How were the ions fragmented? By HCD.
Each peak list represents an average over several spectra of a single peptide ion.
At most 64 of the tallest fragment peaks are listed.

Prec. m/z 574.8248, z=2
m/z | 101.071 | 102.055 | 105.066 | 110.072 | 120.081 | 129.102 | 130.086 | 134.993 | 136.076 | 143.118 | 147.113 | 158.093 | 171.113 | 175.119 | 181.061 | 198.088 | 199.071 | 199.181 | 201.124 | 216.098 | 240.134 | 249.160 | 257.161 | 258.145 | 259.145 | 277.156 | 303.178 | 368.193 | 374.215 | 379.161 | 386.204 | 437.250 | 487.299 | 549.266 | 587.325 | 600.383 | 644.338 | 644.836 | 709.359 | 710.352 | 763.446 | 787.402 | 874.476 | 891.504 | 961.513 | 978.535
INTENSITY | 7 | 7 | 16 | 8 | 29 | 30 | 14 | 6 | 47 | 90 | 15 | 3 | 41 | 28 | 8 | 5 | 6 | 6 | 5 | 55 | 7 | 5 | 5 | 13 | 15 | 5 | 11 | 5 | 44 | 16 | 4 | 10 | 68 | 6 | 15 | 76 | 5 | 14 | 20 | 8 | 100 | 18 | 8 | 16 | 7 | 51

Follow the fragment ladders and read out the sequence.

The neutral mass of the precursor (m/z 574.8248, 2+) is 1147.635 Da.

The y ladder begins at 19.018 (water plus a proton) and is read from the C-terminus:
y1 175.119: +156.101 = R
y2 303.178: +128.059 = Q
y3 374.215: +71.037 = A
y4 487.299: +113.084 = L/I
y5 600.383: +113.084 = L/I
y6 763.446: +163.063 = Y
y7 891.504: +128.058 = Q
y8 978.535: +87.031 = S
Subtract the last y ion from the whole peptide (MH+): 170.11 = possibly A + V, or G + L/I

We read the b series from the N-terminus, starting from a proton (1.007):
b2 171.113: +170.106 = possibly A + V, or G + L/I
b3 258.145: +87.032 = S
b4 386.204: +128.059 = Q
b5 549.266: +163.062 = Y

The steps fix <gap 170.106>SQYLLAQR, where a mass stands for residues that they leave open. Any L could be I.

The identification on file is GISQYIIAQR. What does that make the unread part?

Gap 170.106 -> GI (170.106)
The whole peptide comes to 1147.635 Da, against 1147.635 measured.

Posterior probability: 99%
Annotation:
ion	m/z
imm Q	101.07
imm Y	136.08
a2	143.12
y1-NH3	158.09
b2	171.11
y1	175.12
int SQ-H2O	198.09
int IS	201.12
int SQ	216.10
b3-H2O	240.13
int YI-CO	249.16
b3	258.15
int YI	277.16
y2	303.18
b4-H2O	368.19
y3	374.22
int SQY	379.16
b4	386.20
y4	487.30
b5	549.27
y5	600.38
b6-H2O	644.34
y6	763.45
y7-NH3	874.48
y7	891.50
y8-NH3	961.51
y8	978.54